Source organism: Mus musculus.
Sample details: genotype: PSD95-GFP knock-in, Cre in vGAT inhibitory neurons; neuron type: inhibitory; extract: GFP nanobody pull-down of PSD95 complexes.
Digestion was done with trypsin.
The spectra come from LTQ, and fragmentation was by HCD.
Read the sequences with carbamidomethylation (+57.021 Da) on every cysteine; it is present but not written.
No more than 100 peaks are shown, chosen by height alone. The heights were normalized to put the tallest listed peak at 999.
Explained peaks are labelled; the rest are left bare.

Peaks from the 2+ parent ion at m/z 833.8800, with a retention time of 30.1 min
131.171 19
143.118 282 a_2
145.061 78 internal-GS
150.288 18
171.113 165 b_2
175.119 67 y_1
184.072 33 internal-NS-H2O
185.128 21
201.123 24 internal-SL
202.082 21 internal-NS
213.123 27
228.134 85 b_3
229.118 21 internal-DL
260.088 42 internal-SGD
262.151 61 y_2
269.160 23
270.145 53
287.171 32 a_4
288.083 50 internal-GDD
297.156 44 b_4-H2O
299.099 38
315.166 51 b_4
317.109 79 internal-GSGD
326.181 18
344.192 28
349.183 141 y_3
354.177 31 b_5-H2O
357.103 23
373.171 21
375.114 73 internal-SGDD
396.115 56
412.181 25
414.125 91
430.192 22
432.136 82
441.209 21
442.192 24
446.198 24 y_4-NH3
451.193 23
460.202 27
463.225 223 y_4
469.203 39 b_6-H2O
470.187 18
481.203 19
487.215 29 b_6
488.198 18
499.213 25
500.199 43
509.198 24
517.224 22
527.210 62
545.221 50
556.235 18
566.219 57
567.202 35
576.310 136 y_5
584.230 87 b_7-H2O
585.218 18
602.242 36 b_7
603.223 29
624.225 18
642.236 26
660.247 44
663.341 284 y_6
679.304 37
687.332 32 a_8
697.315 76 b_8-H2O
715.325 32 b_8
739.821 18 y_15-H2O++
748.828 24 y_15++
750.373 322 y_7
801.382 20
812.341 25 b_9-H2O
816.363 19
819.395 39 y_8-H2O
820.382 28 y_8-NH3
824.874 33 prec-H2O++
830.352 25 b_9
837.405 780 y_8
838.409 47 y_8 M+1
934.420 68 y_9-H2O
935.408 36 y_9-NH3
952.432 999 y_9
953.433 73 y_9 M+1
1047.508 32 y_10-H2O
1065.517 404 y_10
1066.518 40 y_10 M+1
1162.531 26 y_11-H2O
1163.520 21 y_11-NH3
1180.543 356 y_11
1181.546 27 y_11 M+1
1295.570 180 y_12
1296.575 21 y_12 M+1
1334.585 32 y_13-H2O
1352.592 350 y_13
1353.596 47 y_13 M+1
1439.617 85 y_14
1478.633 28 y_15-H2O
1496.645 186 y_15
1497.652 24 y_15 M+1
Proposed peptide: GLGSGDDLDSSSLNSSR
Match confidence: very high, 99%
Close rivals: nothing close
Elemental formula: C64H107N21O31
Calculated monoisotopic mass: 1665.7442 Da
Precursor mass error: +0.8 ppm
Share of listed intensity explained: 84%
Bond coverage: 15 of 16
Precursor neutral mass: 1665.745 Da
Stretches of unproven order: G1-L2